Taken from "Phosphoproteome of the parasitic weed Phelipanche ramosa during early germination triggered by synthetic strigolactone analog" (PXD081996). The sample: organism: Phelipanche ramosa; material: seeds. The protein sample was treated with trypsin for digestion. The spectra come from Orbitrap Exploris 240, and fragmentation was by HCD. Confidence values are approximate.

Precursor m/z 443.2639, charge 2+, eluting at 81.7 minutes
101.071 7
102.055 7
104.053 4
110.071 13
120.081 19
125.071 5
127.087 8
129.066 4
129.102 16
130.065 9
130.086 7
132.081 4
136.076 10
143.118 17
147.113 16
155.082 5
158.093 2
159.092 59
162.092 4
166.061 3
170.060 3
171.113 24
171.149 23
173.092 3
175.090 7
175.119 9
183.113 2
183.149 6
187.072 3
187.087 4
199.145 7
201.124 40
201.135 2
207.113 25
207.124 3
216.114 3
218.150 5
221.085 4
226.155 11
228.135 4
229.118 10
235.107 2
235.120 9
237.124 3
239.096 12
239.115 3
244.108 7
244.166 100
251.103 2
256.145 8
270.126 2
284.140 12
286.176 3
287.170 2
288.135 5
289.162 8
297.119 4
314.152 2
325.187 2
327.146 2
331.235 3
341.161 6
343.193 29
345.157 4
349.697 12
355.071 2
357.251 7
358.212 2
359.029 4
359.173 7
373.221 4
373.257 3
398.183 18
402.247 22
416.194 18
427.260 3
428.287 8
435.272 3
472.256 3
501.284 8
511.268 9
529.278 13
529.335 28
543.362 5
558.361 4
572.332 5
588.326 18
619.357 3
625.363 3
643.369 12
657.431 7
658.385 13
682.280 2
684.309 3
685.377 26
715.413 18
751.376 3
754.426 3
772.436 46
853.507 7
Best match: LGWTAIPK
How sure: 0.99
Next best: none close
Monoisotopic mass: 884.5120 Da
Precursor error: +1.4 ppm
Bonds covered: 7 of 7
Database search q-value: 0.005
Annotation: [(129.10, "y1-H2O"), (130.09, "y1-NH3"), (143.12, "a2"), (147.11, "y1"), (159.09, "imm W"), (171.11, "b2"), (226.16, "y2-H2O"), (244.17, "y2"), (286.18, "internal TAI"), (327.15, "internal GWT-H2O"), (341.16, "internal WTA-H2O"), (345.16, "internal GWT"), (349.70, "y6-NH3++"), (357.25, "y3"), (358.21, "y6++"), (359.17, "internal WTA"), (416.19, "internal GWTA"), (428.29, "y4"), (472.26, "internal WTAI"), (501.28, "a5"), (511.27, "b5-H2O"), (529.28, "b5"), (529.34, "y5"), (715.41, "y6"), (754.43, "y7-H2O"), (772.44, "y7")]